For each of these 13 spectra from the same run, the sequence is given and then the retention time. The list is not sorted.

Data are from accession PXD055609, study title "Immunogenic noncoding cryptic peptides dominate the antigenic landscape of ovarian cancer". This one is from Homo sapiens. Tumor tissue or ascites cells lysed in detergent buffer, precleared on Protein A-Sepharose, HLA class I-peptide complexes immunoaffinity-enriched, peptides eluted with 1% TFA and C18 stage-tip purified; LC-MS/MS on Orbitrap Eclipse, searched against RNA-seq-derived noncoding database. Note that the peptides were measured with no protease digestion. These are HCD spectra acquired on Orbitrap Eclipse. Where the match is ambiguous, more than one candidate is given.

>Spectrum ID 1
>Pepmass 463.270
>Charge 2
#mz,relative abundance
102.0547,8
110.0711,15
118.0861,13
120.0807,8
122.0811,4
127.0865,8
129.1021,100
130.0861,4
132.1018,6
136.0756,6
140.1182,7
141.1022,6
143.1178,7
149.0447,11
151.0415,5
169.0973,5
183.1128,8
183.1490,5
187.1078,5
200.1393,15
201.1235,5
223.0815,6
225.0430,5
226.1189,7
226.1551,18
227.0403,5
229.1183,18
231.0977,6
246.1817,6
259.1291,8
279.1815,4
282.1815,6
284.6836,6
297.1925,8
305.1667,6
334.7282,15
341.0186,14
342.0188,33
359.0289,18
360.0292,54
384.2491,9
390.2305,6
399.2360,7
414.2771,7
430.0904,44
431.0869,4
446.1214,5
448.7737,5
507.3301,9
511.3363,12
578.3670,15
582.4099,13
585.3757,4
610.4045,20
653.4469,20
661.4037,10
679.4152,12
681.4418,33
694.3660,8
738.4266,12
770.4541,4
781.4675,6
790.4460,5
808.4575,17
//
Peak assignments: 118.0861: y1 +V, 226.1551: b2 +KP, 297.1925: b3 +A, 507.3301: b5 +PL, 578.3670: b6 +A, 679.4152: b7 +T, 808.4575: b8 +E, 229.1183: y2-H2O, 279.1815: b3-H2O, 661.4037: b7-H2O, 790.4460: b8-H2O, 102.0547: E immonium
Peptide call: KPAPLATEV
Est. probability: 99%
Close rivals: n/a
Eluted at 38.9 min

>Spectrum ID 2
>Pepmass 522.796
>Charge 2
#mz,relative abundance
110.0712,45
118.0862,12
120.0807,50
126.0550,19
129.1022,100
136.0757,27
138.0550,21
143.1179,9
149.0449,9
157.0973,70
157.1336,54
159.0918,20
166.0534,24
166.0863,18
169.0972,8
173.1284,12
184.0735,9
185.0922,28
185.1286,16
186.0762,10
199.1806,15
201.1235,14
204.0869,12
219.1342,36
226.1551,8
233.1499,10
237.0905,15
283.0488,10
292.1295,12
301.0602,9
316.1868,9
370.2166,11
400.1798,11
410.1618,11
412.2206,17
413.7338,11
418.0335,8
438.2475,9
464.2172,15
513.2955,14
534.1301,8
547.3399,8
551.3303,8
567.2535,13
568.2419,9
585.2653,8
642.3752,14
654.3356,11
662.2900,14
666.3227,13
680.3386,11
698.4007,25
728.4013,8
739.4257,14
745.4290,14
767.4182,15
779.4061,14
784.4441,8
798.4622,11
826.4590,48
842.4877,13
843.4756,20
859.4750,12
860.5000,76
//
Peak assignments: 118.0862: y1 +V, 219.1342: y2 +T, 860.5000: y7, 185.0922: b2 +SP, 438.2475: b4 +PR, 551.3303: b5 +I, 698.4007: b6 +F, 826.4590: b7 +Q, 413.7338: b7++, 201.1235: y2-H2O, 842.4877: y7-H2O, 843.4756: y7-NH3, 157.0973: a2, 798.4622: a7, 642.3752: int(PRIFQ), 739.4257: int(PPRIFQ), 120.0807: F immonium
Peptide call: SPPRIFQTV
Est. probability: 99%
Close rivals: n/a
Eluted at 60.8 min

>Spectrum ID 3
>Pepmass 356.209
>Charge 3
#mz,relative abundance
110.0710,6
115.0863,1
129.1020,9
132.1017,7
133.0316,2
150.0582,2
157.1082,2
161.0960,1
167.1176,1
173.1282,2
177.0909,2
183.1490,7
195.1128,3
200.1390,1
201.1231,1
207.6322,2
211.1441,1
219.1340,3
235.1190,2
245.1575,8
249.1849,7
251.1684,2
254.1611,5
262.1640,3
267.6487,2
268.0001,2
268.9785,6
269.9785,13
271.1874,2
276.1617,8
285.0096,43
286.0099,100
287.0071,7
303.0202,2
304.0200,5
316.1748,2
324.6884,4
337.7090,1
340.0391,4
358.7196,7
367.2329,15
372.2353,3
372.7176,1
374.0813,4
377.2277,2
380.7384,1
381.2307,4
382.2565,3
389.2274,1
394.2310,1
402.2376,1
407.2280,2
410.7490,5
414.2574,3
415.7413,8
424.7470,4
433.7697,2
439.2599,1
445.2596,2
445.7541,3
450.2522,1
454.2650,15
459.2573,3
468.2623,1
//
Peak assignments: 132.1017: y1 +L, 219.1340: y2 +S, 414.2574: b3 +RTR, 207.6322: b3++, 276.1617: b4++ +H, 324.6884: b5++ +P, 381.2307: b6++ +I, 424.7470: b7++ +S, 468.2623: b8++ +S, 201.1231: y2-H2O, 267.6487: b4-NH3++, 316.1748: b5-NH3++, 372.7176: b6-NH3++, 415.7413: b7-H2O++, 459.2573: b8-H2O++, 110.0710: H immonium
Peptide call: RTRHPISSL
Est. probability: 98%
Close rivals: n/a
Eluted at 21.0 min

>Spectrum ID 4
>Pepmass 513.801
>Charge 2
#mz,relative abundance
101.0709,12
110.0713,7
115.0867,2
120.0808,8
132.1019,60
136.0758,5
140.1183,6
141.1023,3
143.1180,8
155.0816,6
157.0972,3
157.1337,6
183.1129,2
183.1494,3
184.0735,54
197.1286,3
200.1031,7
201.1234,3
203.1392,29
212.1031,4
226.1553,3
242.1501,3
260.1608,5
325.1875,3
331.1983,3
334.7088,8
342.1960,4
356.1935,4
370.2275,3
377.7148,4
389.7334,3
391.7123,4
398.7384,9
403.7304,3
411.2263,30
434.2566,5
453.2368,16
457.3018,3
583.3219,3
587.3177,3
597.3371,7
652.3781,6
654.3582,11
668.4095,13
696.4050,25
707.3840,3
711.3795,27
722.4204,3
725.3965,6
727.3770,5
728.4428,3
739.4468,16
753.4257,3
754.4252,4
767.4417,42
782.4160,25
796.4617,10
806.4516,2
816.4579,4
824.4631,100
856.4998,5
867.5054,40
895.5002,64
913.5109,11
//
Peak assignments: 132.1019: y1 +L, 203.1392: y2 +A, 260.1608: y3 +G, 331.1983: y4 +A, 816.4579: y8, 913.5109: y9 +P, 597.3371: b5, 696.4050: b6 +V, 767.4417: b7 +A, 824.4631: b8 +G, 895.5002: b9 +A, 242.1501: y3-H2O, 806.4516: b8-H2O, 403.7304: b8-H2O++, 183.1494: a2, 668.4095: a6, 739.4468: a7, 867.5054: a9, 183.1129: int(TV-H2O), 200.1031: int(AGA), 201.1234: int(TV), 583.3219: int(PRETV), 654.3582: int(PRETVA)
Peptide call: LPRETVAGAL
Est. probability: 99%
Close rivals: n/a
Eluted at 52.2 min

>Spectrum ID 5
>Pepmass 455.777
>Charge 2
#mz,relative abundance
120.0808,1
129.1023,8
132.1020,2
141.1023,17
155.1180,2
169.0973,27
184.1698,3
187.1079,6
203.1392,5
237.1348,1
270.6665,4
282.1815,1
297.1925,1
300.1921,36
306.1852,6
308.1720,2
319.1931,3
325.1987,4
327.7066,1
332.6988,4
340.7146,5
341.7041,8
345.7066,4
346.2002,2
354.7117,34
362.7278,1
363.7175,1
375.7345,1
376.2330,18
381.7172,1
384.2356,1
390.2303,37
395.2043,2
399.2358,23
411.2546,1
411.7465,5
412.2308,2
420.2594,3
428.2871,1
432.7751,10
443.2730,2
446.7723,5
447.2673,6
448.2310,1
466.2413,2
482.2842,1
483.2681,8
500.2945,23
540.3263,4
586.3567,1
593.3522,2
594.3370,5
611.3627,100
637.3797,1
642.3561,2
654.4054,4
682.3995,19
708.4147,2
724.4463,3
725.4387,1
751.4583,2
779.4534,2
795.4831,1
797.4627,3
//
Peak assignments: 132.1020: y1 +L, 203.1392: y2 +A, 300.1921: y3 +P, 428.2871: y4 +K, 586.3567: y6 +SA, 420.2594: y8++ +PR, 169.0973: b2 +AP, 325.1987: b3 +R, 412.2308: b4 +S, 483.2681: b5 +A, 611.3627: b6 +K, 306.1852: b6++, 708.4147: b7 +P, 354.7117: b7++, 779.4534: b8 +A, 390.2303: b8++, 282.1815: y3-H2O, 724.4463: y7-H2O, 725.4387: y7-NH3, 362.7278: y7-H2O++, 411.7465: y8-NH3++, 308.1720: b3-NH3, 395.2043: b4-NH3, 466.2413: b5-NH3, 593.3522: b6-H2O, 594.3370: b6-NH3, 345.7066: b7-H2O++, 346.2002: b7-NH3++, 381.7172: b8-NH3++, 141.1023: a2, 384.2356: a4, 751.4583: a8, 446.7723: prec-H2O++, 447.2673: prec-NH3++, 297.1925: int(AKP), 443.2730: int(RSAK), 540.3263: int(PRSAK), 637.3797: int(PRSAKP)
Peptide call: APRSAKPAL
Est. probability: 99%
Close rivals: n/a
Eluted at 20.6 min

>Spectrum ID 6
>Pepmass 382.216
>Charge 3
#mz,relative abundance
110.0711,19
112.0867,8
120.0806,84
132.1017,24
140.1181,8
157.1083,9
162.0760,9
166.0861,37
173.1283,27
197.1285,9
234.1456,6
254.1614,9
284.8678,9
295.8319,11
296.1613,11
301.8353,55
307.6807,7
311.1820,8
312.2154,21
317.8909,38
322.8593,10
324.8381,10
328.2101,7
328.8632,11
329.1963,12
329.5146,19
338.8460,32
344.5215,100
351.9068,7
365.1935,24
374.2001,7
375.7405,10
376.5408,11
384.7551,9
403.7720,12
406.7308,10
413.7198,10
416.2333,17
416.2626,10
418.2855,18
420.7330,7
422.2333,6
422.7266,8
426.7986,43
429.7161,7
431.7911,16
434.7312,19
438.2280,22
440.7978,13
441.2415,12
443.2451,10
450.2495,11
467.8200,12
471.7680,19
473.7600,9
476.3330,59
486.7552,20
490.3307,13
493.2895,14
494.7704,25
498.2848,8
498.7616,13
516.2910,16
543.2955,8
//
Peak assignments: 132.1017: y1 +I, 416.2626: y3 +RQ, 494.7704: y8++, 254.1614: b2 +RP, 311.1820: b3 +G, 234.1456: b4++ +R, 307.6807: b5++ +F, 365.1935: b6++ +D, 443.2451: b7++ +R, 434.7312: b7-NH3++, 498.7616: b8-NH3++, 376.5408: prec-NH3+++, 112.0867: R-NH3 immonium, 120.0806: F immonium
Peptide call: RPGRFDRQI
Est. probability: 99%
Close rivals: n/a
Eluted at 23.8 min

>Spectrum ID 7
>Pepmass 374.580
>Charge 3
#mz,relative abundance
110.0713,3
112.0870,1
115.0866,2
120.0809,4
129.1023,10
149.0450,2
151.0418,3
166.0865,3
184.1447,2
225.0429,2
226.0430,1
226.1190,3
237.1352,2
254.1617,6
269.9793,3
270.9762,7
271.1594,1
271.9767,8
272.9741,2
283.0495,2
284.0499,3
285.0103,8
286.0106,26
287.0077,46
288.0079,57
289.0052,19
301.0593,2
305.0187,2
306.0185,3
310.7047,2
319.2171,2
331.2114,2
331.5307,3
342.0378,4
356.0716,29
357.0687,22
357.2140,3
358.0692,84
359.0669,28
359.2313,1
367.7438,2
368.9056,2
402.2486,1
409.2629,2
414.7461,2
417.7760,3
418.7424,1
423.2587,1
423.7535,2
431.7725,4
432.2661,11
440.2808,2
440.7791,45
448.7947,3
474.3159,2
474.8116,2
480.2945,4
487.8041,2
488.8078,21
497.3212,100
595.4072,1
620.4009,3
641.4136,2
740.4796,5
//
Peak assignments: 357.2140: y3 +PQL, 641.4136: y5 +KR, 740.4796: y6 +V, 448.7947: y7++ +R, 497.3212: y8++ +P, 440.2808: y7-NH3++, 488.8078: y8-NH3++, 368.9056: prec-NH3+++, 112.0870: R-NH3 immonium
Peptide call: KPRVKRPQL
Est. probability: 99%
Close rivals: n/a
Eluted at 19.9 min

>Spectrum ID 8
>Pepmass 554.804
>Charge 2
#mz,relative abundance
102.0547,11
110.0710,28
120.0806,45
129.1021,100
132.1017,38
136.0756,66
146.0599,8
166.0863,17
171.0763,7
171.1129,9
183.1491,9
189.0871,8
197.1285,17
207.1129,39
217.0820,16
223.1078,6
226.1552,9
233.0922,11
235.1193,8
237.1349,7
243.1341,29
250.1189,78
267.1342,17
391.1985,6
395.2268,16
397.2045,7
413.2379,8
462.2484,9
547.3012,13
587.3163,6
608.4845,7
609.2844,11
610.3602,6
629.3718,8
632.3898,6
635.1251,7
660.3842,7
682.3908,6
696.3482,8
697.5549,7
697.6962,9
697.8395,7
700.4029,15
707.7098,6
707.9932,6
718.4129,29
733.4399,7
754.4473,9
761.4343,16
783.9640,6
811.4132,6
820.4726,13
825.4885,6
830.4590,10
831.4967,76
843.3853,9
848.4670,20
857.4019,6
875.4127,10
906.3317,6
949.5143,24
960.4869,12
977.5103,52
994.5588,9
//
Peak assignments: 132.1017: y1 +I, 718.4129: y6, 831.4967: y7 +I, 994.5588: y8 +Y, 391.1985: b3 +NYI, 547.3012: b4 +R, 660.3842: b5 +I, 761.4343: b6 +T, 848.4670: b7 +S, 977.5103: b8 +E, 243.1341: y2-H2O, 700.4029: y6-H2O, 830.4590: b7-H2O, 960.4869: b8-NH3, 250.1189: a2, 632.3898: a5, 733.4399: a6, 820.4726: a7, 949.5143: a8, 171.0763: int(TS-H2O), 189.0871: int(TS), 217.0820: int(SE), 102.0547: E immonium, 136.0756: Y immonium
Peptide call: NYIRITSEI
Est. probability: 99%
Close rivals: n/a
Eluted at 64.9 min

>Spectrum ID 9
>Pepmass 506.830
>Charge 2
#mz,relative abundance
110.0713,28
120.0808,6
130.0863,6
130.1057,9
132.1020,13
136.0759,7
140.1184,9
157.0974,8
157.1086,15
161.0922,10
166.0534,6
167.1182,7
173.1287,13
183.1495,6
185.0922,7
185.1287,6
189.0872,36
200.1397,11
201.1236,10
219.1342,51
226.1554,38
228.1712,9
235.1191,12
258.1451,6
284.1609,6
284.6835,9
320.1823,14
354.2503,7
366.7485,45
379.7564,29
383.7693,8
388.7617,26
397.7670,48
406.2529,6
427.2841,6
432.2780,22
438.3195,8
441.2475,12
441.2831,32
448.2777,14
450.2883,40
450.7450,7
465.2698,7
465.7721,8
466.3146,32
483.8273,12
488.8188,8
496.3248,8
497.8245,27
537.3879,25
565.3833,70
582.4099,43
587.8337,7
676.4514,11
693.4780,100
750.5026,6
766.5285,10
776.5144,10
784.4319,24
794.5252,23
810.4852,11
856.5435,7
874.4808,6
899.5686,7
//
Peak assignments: 132.1020: y1 +L, 219.1342: y2 +S, 320.1823: y3 +T, 448.2777: y4 +K, 466.3146: b4, 565.3833: b5 +V, 693.4780: b6 +K, 794.5252: b7 +T, 397.7670: b7++, 441.2831: b8++ +S, 201.1236: y2-H2O, 676.4514: b6-NH3, 776.5144: b7-H2O, 388.7617: b7-H2O++, 432.2780: b8-H2O++, 438.3195: a4, 537.3879: a5, 766.5285: a7, 497.8245: prec-H2O++, 161.0922: int(TS-CO), 189.0872: int(TS), 228.1712: int(VK)
Peptide call: RPLVVKTSL
Est. probability: 99%
Close rivals: n/a
Eluted at 39.0 min

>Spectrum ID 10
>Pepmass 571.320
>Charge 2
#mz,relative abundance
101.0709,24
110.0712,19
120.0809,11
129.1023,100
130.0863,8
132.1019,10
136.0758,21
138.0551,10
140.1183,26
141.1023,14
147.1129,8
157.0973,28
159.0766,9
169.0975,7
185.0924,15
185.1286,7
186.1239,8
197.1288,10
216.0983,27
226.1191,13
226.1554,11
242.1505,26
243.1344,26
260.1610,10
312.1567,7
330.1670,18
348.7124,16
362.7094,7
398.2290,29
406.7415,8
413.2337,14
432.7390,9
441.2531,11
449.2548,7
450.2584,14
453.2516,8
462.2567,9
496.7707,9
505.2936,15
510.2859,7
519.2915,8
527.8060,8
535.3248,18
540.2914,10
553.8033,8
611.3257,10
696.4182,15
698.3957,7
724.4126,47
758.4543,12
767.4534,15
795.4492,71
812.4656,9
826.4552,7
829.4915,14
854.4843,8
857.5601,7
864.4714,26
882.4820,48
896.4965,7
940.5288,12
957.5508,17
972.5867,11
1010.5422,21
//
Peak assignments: 132.1019: y1 +L, 260.1610: y2 +Q, 758.4543: y7, 829.4915: y8 +A, 957.5508: y9 +Q, 527.8060: y10++ +P, 185.0924: b2 +SP, 540.2914: b5 +QAR, 611.3257: b6 +A, 724.4126: b7 +L, 362.7094: b7++, 795.4492: b8 +A, 398.2290: b8++, 882.4820: b9 +S, 1010.5422: b10 +Q, 242.1505: y2-H2O, 243.1344: y2-NH3, 330.1670: y3-NH3, 812.4656: y8-NH3, 940.5288: y9-NH3, 519.2915: y10-NH3++, 864.4714: b9-H2O, 432.7390: b9-H2O++, 496.7707: b10-H2O++, 157.0973: a2, 696.4182: a7, 767.4534: a8, 854.4843: a9, 159.0766: int(AS), 185.1286: int(AL), 216.0983: int(SQ), 226.1191: int(PQ), 101.0709: Q immonium
Peptide call: SPQARALASQL
Est. probability: 99%
Close rivals: n/a
Eluted at 47.4 min

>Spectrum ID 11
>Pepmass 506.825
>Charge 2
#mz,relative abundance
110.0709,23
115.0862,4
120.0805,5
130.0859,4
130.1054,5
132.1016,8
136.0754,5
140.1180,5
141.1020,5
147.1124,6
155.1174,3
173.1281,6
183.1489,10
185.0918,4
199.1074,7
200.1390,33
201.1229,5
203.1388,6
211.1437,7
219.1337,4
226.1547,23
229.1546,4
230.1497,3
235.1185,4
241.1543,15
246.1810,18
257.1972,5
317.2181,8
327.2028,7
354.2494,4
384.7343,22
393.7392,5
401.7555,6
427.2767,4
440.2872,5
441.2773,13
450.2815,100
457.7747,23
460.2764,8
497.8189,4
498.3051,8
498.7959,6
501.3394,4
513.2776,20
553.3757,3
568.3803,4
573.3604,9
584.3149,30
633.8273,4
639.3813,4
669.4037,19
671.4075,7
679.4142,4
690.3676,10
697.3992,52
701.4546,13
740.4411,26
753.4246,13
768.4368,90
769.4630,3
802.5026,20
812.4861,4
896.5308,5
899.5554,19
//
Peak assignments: 132.1016: y1 +L, 203.1388: y2 +A, 460.2764: y4 +KE, 573.3604: y5 +L, 701.4546: y6 +K, 802.5026: y7 +T, 401.7555: y7++, 899.5554: y8 +P, 450.2815: y8++, 211.1437: b2 +IP, 440.2872: b4 +TK, 553.3757: b5 +L, 441.2773: b8++ +KEA, 183.1489: a2, 497.8189: prec-H2O++, 498.3051: prec-NH3++, 327.2028: int(PTK), 568.3803: int(PTKLK)
Peptide call: IPTKLKEAL
Est. probability: 99%
Close rivals: n/a
Eluted at 41.5 min

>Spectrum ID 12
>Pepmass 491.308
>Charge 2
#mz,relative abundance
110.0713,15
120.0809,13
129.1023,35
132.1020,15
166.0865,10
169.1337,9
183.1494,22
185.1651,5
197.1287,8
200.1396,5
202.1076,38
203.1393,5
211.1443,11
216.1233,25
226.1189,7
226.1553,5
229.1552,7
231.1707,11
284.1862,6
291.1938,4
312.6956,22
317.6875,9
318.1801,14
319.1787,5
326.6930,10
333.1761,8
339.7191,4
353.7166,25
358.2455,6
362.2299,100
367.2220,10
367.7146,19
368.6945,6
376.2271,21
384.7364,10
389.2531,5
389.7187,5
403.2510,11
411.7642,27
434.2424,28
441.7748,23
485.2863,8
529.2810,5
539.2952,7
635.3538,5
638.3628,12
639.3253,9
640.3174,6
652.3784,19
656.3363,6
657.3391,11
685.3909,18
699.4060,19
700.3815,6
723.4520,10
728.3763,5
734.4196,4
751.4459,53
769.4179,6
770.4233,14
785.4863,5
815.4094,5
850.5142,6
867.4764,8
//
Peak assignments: 132.1020: y1 +L, 231.1707: y2 +V, 785.4863: y7, 441.7748: y8++ +P, 197.1287: b2 +VP, 638.3628: b6, 751.4459: b7 +L, 376.2271: b7++, 850.5142: b8 +V, 384.7364: y7-NH3++, 734.4196: b7-NH3, 367.2220: b7-H2O++, 367.7146: b7-NH3++, 169.1337: a2, 723.4520: a7, 539.2952: int(PQKAN), 652.3784: int(PQKANL)
Peptide call: VPQKANLVL
Est. probability: 99%
Close rivals: n/a
Eluted at 50.8 min

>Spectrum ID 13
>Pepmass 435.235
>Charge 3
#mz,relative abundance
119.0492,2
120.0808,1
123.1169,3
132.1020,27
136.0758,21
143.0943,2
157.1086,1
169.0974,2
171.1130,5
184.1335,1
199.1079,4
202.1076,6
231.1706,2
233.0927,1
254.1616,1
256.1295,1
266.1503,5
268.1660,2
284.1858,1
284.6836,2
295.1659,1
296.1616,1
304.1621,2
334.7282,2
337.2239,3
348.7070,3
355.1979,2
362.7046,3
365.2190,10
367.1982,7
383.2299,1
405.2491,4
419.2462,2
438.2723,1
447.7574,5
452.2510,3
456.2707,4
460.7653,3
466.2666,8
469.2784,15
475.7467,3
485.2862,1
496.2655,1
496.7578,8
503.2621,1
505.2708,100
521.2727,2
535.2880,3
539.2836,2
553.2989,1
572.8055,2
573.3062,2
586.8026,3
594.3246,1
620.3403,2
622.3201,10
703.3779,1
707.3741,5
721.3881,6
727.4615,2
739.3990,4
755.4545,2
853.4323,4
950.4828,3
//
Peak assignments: 132.1020: y1 +L, 295.1659: y2 +Y, 254.1616: b2 +RP, 362.7046: b6++, 419.2462: b7++ +L, 447.7574: b8++ +G, 505.2708: b9++ +D, 586.8026: b10++ +Y, 707.3741: b6-NH3, 496.2655: b9-H2O++, 496.7578: b9-NH3++, 171.1130: int(LG), 136.0758: Y immonium
Peptide call: RPRWGALGDYL
Est. probability: 99%
Close rivals: n/a
Eluted at 72.6 min